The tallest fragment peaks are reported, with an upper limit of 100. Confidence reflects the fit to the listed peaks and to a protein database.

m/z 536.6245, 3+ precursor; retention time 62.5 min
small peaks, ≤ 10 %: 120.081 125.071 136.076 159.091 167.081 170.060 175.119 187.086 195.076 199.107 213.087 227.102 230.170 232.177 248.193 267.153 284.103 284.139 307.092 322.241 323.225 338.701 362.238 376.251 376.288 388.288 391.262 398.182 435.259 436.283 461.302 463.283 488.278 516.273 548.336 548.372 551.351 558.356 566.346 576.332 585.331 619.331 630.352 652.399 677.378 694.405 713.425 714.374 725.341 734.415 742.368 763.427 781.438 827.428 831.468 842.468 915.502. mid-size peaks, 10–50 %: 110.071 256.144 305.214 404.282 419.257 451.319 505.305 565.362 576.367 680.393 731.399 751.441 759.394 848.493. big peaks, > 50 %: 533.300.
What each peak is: 451.32 y1 +K[TMTpro] | 566.35 y2 +D | 694.41 y3 +Q | 781.44 y4 +S | 404.28 b1 +[TMTpro]-V | 551.35 b2 +F | 680.39 b3 +E | 827.43 b4 +M[Oxidation] | 548.34 y2-H2O | 677.38 y3-NH3 | 338.70 y3-H2O^2+ | 763.43 y4-H2O | 376.29 a1 | 652.40 a3 | 120.08 imm. F | 305.21 whole tag
Likeliest peptide: [TMTpro]-VFEM[Oxidation]SQDK[TMTpro] (very high, 99%)
Modifications: a TMTpro tag on the N-terminus, oxidation on M4 and a TMTpro tag on K8
Precursor mass error: -0.3 ppm
From protein: DNA replication licensing factor MCM6 (Mcm6, P97311)
Residues: 337-344
Measured neutral mass: 1606.852 Da
Stretches of unproven order: none

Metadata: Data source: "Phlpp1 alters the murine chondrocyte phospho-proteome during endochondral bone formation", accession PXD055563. This one is from Mus musculus. Cell lysis in SDS/TEAB, S-trap trypsin digestion, TMTpro labelling, basic pH fractionation into 12 concatenated fractions; part analysed as total proteome, rest Fe-NTA phosphopeptide enriched; nanoLC C18 120 min gradient, Orbitrap Eclipse DDA. The peptides come from proteins digested with trypsin.